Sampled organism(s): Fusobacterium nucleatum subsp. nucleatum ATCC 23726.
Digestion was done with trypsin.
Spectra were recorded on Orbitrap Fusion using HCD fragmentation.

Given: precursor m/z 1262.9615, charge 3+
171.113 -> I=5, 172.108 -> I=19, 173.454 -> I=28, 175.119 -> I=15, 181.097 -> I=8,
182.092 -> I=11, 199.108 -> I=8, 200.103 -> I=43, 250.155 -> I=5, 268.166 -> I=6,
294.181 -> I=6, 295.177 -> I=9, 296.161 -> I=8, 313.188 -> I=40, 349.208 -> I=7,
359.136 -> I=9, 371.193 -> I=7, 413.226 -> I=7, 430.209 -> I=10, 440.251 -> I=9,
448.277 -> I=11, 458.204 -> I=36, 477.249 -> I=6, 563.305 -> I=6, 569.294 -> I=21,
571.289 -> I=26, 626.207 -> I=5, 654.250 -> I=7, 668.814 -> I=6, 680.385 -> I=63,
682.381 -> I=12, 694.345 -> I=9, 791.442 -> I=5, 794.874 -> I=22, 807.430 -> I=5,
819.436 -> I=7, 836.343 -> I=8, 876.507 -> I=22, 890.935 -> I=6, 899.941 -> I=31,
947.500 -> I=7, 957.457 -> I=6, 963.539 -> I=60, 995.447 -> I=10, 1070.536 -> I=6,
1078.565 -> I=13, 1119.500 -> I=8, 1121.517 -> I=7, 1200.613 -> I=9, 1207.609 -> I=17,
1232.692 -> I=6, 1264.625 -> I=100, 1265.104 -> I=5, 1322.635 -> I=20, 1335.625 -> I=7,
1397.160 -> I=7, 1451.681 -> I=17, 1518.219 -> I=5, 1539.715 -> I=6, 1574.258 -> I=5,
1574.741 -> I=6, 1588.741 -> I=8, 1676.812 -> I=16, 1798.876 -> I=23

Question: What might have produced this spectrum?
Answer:
* QAIPTIQEIHQSDADLLDPLHEDEDSPVPGLTHR (confident, 99%)

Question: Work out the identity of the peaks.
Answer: y6+ = 680.385, y9+ = 963.539, b2+ = 200.103, b3+ = 313.188, y16++ = 899.941, y16+ = 1798.876, y8+ = 876.507, y14++ = 794.874, internal PTIQE = 569.294, y12+ = 1322.635, a2+ = 172.108, y11+ = 1207.609, y13+ = 1451.681, y1+ = 175.119, y10+ = 1078.565, internal PTIQEI = 682.381, b2-H2O+ = 182.092, internal PTIQ = 440.251, b3-H2O+ = 295.177, internal PT = 199.108, internal PT-H2O = 181.097, y14+ = 1588.741, b3-NH3+ = 296.161, y25++ = 1397.160, internal IQE = 371.193, y3+ = 413.226, y16-H2O++ = 890.935, internal PLHE = 477.249, y17++ = 957.457, internal PVP = 294.181, internal PGL = 268.166, y19++ = 1070.536, y27++ = 1518.219, internal GL = 171.113

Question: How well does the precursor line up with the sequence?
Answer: +3.4 ppm, based on a calculated m/z of 1262.9572.

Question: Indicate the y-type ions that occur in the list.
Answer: y1, y3, y6, y8, y9, y10, y11, y12, y13, y14, y16, y17, y19, y25 and y27.

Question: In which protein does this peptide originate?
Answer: L-lysine 2,3-aminomutase (kamA, Q8RHX4), residues 81 to 114.